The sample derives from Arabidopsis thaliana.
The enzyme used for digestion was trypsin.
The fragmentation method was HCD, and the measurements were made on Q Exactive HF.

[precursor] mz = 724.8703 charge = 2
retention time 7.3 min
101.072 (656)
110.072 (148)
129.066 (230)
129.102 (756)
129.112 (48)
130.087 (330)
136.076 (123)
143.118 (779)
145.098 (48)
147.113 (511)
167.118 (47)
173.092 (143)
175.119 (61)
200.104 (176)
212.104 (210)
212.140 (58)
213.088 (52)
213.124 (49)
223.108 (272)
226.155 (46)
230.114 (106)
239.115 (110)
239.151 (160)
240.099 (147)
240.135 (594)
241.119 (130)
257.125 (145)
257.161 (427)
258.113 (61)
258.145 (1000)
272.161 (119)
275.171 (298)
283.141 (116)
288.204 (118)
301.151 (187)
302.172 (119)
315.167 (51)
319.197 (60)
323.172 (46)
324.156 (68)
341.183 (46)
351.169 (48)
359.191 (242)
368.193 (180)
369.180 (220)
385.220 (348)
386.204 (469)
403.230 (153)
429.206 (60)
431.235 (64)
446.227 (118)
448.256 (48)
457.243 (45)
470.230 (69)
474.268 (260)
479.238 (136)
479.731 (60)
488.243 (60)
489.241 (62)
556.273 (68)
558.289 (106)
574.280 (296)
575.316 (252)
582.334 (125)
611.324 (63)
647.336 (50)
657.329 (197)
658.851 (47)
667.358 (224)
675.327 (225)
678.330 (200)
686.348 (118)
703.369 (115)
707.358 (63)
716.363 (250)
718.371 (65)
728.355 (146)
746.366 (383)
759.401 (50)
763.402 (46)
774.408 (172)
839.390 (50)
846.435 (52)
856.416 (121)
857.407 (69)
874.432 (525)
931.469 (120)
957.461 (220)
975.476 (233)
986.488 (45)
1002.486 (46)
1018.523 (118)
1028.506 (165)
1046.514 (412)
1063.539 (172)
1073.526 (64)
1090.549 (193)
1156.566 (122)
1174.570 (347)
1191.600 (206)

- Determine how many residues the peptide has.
  13 residues in total.

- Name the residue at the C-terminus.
  K, that is, lysine.

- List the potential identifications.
  1. EKTSQTAQTAQQK	confident

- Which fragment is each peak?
  y1	147.113
y2	275.171
y3	403.230
y4	474.268
y5	575.316
y6	703.369
y7	774.408
y10	1090.549
y11	1191.600
b2	258.145
b3	359.191
b4	446.227
b5	574.280
b6	675.327
b7	746.366
b8	874.432
b9	975.476
b9^2	488.243
b10	1046.514
b11	1174.570
y1-H2O	129.102
y1-NH3	130.087
y2-H2O	257.161
y3-H2O	385.220
y3-NH3	386.204
y4-NH3	457.243
y5-NH3	558.289
y6-NH3	686.348
y9-NH3	986.488
y10-NH3	1073.526
b2-H2O	240.135
b2-NH3	241.119
b3-H2O	341.183
b4-NH3	429.206
b5-H2O	556.273
b6-H2O	657.329
b7-H2O	728.355
b8-H2O	856.416
b8-NH3	857.407
b9-H2O	957.461
b9-H2O^2	479.238
b9-NH3^2	479.731
b10-H2O	1028.506
b11-H2O	1156.566
a6	647.336
a7	718.371
a8	846.435
a10	1018.523
precursor-NH3^2	716.363
internal TA-CO	145.098
internal TA	173.092
internal AQ	200.104
internal QT-H2O	212.104
internal QT	230.114
internal QQ	257.125
internal QTA-H2O	283.141
internal QTA	301.151
Q immonium	101.072

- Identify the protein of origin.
  Late embryogenesis abundant protein 29 (LEA29, Q9LW12), residues 81 to 93 (shared; other genes: 1).

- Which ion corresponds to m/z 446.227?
  The peak at m/z 446.227 belongs to b4, i.e. the first 4 residues (EKTS), charge 1+.

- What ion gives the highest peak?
  The peak at m/z 258.145 is b2: the first 2 residues (EK), charge 1+.

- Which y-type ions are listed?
  y1, y2, y3, y4, y5, y6, y7, y10 and y11.